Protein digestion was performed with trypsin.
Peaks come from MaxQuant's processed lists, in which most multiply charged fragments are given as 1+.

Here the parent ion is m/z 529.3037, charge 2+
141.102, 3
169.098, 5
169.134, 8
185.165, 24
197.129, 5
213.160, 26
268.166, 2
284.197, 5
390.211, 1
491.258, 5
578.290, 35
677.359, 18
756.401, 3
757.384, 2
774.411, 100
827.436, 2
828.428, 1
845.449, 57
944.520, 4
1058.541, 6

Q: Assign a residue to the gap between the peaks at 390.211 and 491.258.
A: Gap 101.047: threonine (T), residue mass 101.048.

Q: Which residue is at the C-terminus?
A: Arginine (R)

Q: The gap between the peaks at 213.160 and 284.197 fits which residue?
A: The spacing of 71.037 matches alanine (A), whose residue mass is 71.037.

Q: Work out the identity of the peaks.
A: 390.211 = y(3) +TNR, 491.258 = y(4) +T, 578.290 = y(5) +S, 677.359 = y(6) +V, 774.411 = y(7) +P, 845.449 = y(8) +A, 944.520 = y(9) +V, 213.160 = b(2) +LV, 284.197 = b(3) +A, 756.401 = y(7)-H2O, 757.384 = y(7)-NH3, 827.436 = y(8)-H2O, 828.428 = y(8)-NH3, 185.165 = a(2), 141.102 = internal-AP-CO, 169.098 = internal-AP, 169.134 = internal-PV-CO, 197.129 = internal-PV, 268.166 = internal-VAP

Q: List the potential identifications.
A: LVAPVSTTNR (very strong, 99%)

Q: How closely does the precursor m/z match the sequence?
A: Calculation gives m/z 529.3037, hence an error of +0.1 ppm.

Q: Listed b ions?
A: b2 and b3.

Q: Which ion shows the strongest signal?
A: mz=774.411; ion=y(7); description=the last 7 residues (PVSTTNR), charge 1+